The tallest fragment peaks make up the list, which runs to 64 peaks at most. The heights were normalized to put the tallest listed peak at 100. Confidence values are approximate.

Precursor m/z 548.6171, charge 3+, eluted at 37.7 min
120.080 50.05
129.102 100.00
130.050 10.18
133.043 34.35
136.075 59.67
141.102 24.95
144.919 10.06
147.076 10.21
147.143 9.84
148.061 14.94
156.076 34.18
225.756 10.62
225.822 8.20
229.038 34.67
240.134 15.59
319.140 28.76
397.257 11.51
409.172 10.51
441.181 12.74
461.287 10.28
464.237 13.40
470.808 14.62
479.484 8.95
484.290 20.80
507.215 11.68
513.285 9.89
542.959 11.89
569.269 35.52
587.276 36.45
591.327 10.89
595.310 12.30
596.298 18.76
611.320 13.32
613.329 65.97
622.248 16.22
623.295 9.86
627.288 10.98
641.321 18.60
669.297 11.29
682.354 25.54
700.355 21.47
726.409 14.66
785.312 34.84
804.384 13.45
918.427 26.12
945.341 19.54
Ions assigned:
397.257  y3
641.321  y5
804.384  y6
918.427  y7
484.290  b4
613.329  b5
726.409  b6
240.134  b2-NH3
120.080  b2-H2O++
595.310  b5-H2O
596.298  b5-NH3
136.075  immonium Y
Potential peptides: {"KQLNEINYEDHKL": "99%"}
Mods: none
Chemical formula: C72H114N20O24
Monoisotopic mass: 1642.8315 Da
Precursor mass error: -1.2 ppm
Intensity explained: 32%
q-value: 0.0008
Measured neutral mass: 1642.829 Da
Probably co-isolated: KNADGTIC[+57.0215]YDSTHY (3+), giving y2 319.140, y4 507.215, b6 587.276, y5 622.248, b7 700.355, y7 945.341

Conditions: Sampled organism(s): Homo sapiens. Experimental condition: material: frontal cortex; clinical group: Alzheimer's disease. Protein cleavage by Lys-N. Instrument and fragmentation method: Orbitrap Eclipse, HCD.